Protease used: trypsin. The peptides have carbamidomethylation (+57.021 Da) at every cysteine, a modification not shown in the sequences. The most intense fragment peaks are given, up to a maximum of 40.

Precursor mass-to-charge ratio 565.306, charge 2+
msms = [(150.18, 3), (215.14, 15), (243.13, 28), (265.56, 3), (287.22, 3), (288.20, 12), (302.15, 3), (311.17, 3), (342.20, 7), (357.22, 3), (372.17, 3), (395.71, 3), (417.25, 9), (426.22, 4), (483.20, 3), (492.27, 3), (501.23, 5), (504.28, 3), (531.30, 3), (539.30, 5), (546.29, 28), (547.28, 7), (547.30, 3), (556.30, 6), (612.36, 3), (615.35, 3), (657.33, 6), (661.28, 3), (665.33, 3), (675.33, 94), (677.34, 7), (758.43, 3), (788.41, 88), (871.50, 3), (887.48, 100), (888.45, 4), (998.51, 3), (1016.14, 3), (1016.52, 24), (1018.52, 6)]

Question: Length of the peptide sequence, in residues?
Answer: It has 9 residues.

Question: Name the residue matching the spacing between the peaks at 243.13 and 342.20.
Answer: Spacing 99.07 -> valine (V), residue mass 99.07.

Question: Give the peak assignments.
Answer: 288.20 is y2 +LR; 417.25 is y3 +E; 546.29 is y4 +E; 675.33 is y5 +E; 788.41 is y6 +L; 887.48 is y7 +V; 1016.52 is y8 +E; 243.13 is b2 +IE; 342.20 is b3 +V; 657.33 is y5-H2O; 998.51 is y8-H2O; 215.14 is a2; 556.30 is parent-H2O 2+; 372.17 is int LEE

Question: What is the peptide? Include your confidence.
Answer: IEVLEEELR
Confidence: secure
Lower-ranked matches: nothing close

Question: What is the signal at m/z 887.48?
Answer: The ion y7 accounts for m/z 887.48: the last 7 residues (VLEEELR), charge 1+.

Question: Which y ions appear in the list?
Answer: y2, y3, y4, y5, y6, y7 and y8.

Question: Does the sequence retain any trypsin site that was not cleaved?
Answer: Zero.